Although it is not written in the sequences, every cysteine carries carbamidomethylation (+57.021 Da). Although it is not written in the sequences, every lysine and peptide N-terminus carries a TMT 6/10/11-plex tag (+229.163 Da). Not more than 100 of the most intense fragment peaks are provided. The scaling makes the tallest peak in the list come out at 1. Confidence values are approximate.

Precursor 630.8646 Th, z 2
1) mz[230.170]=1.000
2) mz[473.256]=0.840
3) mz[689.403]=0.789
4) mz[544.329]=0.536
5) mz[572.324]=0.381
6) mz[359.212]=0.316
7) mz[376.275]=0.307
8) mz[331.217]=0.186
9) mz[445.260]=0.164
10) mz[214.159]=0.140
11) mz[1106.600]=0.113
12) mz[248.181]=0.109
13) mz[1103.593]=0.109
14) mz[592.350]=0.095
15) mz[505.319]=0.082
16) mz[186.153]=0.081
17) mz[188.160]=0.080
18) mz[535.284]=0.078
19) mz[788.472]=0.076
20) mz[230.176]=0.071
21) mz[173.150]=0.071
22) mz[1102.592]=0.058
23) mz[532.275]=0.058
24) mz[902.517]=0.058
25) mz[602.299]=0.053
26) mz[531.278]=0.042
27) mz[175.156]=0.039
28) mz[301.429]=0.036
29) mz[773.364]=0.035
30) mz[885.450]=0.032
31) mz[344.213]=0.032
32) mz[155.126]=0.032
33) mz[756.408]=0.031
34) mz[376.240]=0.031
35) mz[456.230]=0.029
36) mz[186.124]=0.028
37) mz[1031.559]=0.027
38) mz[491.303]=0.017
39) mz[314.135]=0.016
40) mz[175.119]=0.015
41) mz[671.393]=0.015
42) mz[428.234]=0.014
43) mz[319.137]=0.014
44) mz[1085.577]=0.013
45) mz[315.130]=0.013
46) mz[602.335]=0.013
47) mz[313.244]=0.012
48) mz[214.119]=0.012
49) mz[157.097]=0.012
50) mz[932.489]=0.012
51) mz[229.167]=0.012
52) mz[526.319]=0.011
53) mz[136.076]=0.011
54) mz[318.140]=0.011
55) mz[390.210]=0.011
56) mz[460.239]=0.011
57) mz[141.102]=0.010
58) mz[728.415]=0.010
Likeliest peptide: ENVPSEK
Chance of being right: 0.99
Modified residues: only the fixed ones; Formula: C49[13C]8H95N11[15N]2O18; Monoisotopic mass: 1259.7127 Da; Share of listed intensity explained: 77%; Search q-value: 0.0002; From protein: Isoform 3 of Rap guanine nucleotide exchange factor 4 (Rapgef4, Q9EQZ6-3); Taxon: Mus musculus; Measured neutral mass: 1259.715 Da; Stretches of unproven order: none
Fragment annotation:
376.275: y1
505.319: y2
592.350: y3
689.403: y4
788.472: y5
902.517: y6
359.212: b1
473.256: b2
572.324: b3
756.408: b5
885.450: b6
671.393: y4-H2O
456.230: b2-NH3
331.217: a1
445.260: a2
544.329: a3
728.415: a5
186.124: int. NV-CO
214.119: int. NV
314.135: int. PSE
230.170: cleaved tag

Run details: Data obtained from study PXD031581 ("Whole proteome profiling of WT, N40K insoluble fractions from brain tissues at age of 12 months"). The sample under study is from Mus musculus. Conditions of this sample: run type: fraction series; material: hippocampus; time: 12 months of age; extract: RIPA-insoluble fraction (8 M urea, 2% SDS); tmt mix: wild type and N40K transgenic; fraction: 25. Peptides were generated by digestion with trypsin. MS/MS on Q Exactive HF, fragmentation by HCD.